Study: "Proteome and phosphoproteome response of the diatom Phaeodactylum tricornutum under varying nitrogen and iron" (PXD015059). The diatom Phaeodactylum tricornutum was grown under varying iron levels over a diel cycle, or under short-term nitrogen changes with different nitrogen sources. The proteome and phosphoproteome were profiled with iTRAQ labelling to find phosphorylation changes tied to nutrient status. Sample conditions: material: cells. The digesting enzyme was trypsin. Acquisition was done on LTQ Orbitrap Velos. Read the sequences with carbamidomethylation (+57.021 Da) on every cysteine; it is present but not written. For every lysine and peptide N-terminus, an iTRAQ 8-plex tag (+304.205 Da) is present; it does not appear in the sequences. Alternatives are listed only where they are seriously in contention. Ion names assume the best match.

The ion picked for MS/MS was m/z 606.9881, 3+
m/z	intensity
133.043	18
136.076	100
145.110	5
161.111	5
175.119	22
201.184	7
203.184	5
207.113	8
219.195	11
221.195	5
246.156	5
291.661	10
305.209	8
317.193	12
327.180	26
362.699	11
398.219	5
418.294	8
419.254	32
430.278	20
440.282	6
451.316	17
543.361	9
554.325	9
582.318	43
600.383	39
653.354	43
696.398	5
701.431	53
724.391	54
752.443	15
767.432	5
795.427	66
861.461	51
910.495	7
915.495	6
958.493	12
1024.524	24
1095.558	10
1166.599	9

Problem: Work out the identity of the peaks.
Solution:
y1+ +R: 175.119
y2+ +A: 246.156
y3+ +A: 317.193
y4+ +L: 430.278
y5+ +L: 543.361
y6+ +G: 600.383
y7+ +T: 701.431
y8+ +C: 861.461
y9+ +Y: 1024.524
y10+ +A: 1095.558
y11+ +A: 1166.599
b1+ +N: 419.254
b2+ +Y: 582.318
b3+ +A: 653.354
b4+ +A: 724.391
b5+ +A: 795.427
b6+ +Y: 958.493
a2+: 554.325
a4+: 696.398
a5+: 767.432
imm C(cam): 133.043
imm Y: 136.076

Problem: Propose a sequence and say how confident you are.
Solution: {"NYAAAYCTGLLAAR": 0.99}

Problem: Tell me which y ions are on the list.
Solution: y1, y2, y3, y4, y5, y6, y7, y8, y9, y10 and y11.

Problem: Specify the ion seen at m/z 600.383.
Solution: The peak at m/z 600.383 is assigned to y6+, which represents the last 6 residues (GLLAAR), charge 1+.

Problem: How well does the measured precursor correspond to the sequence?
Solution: The theoretical value, m/z 606.9873, yields a relative error of +1.3 ppm.

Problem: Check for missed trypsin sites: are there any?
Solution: There are none.